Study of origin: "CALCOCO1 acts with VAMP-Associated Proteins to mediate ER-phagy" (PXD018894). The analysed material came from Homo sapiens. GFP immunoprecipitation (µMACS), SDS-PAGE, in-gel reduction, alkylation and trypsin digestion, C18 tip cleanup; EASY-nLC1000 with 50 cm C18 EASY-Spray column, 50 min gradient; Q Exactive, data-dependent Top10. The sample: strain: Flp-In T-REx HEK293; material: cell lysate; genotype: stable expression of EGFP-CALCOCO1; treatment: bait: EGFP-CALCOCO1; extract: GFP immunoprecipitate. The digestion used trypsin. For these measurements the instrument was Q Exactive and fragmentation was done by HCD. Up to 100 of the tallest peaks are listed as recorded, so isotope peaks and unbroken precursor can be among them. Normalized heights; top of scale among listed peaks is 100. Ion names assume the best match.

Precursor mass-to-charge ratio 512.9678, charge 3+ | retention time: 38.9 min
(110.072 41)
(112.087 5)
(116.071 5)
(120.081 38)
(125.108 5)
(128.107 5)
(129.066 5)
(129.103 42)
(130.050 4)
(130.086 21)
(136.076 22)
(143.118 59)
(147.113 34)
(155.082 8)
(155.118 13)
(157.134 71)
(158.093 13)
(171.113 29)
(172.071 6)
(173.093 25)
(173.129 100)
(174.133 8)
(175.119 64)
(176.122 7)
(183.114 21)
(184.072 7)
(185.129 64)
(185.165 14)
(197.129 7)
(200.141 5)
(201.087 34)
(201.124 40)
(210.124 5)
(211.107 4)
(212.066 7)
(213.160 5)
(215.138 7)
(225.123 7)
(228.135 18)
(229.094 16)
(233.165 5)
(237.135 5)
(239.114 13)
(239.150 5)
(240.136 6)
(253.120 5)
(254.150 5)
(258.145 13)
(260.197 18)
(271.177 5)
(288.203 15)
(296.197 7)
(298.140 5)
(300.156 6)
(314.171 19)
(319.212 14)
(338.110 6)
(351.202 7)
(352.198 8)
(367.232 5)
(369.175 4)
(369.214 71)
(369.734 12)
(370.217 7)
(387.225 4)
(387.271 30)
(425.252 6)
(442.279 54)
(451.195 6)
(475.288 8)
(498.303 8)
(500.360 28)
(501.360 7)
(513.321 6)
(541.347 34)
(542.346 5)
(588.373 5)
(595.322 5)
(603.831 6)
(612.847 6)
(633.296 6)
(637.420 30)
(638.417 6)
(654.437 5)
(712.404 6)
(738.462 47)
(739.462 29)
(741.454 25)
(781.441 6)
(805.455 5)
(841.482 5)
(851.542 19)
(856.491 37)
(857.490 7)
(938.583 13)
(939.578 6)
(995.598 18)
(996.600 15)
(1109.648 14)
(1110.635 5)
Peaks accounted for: {"175.119": "y(1) +R", "288.203": "y(2) +I", "387.271": "y(3) +V", "500.360": "y(4) +L", "637.420": "y(5) +H", "319.212": "y(5)^2+", "738.462": "y(6) +T", "369.734": "y(6)^2+", "851.542": "y(7) +I", "938.583": "y(8) +S", "995.598": "y(9) +G", "498.303": "y(9)^2+", "1109.648": "y(10) +N", "712.404": "y(13)^2+ +SLN", "201.124": "b(2) +LS", "158.093": "y(1)-NH3", "271.177": "y(2)-NH3", "603.831": "y(11)-NH3^2+", "183.114": "b(2)-H2O", "296.197": "b(3)-H2O", "173.129": "a(2)", "240.136": "internal-GSI-H2O", "258.145": "internal-GSI", "352.198": "internal-ITH", "110.072": "Imm-H", "112.087": "Imm-R-NH3", "174.133": "a(2) 13C", "176.122": "y(1) 13C", "501.360": "y(4) 13C", "739.462": "y(6) 13C", "939.578": "y(8) 13C", "996.600": "y(9) 13C"}
Match: LSLNNGSITHLVIR, probability 0.99
Mods: none; Elemental formula: C67H117N21O20; Matched intensity: 39%; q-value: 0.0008